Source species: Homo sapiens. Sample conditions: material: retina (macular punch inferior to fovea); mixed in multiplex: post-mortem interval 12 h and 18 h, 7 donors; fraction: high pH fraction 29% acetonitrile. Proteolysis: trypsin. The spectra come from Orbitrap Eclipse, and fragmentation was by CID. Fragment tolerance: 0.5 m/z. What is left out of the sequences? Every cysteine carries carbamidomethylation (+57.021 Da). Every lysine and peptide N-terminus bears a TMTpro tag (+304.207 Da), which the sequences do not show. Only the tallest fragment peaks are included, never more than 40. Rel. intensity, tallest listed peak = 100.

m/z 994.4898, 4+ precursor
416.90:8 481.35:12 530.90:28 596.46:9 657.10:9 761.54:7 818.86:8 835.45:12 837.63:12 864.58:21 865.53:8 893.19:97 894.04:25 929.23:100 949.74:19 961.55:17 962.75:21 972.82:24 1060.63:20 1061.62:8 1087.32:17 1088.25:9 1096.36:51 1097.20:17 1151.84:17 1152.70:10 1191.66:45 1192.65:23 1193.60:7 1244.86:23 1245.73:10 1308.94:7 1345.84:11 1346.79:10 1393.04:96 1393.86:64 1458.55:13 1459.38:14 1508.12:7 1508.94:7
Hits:
#1 IAGTNAEVMPAQWEFQIGPCEGISMGDHLWVAR - fairly high
PTMs: only the fixed ones | Theoretical neutral mass: 3973.9238 Da | Error: +1.6 ppm | Intensity explained: 70% | Cleavages seen: 10 of 32 | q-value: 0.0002 | Taxon: Homo sapiens | Order taken from the database: I1-N5, P10-Q12, E14-Q16, P19-R33
Ion assignments:
b6²⁺	416.90
b7²⁺	481.35
b9²⁺	596.46
b5	761.54
b13²⁺	837.63
y15²⁺	864.58
y16²⁺	893.19
y24³⁺	929.23
y17²⁺	949.74
b7	961.55
y25³⁺	972.82
b8	1060.63
b8 isotope	1061.62
y19²⁺ or b17-H2O²⁺	1087.32
b17²⁺	1096.36
y20²⁺	1151.84
b9	1191.66
b9 isotope	1192.65
y21²⁺	1244.86
y24²⁺	1393.04
y25²⁺	1458.55
y26²⁺	1508.12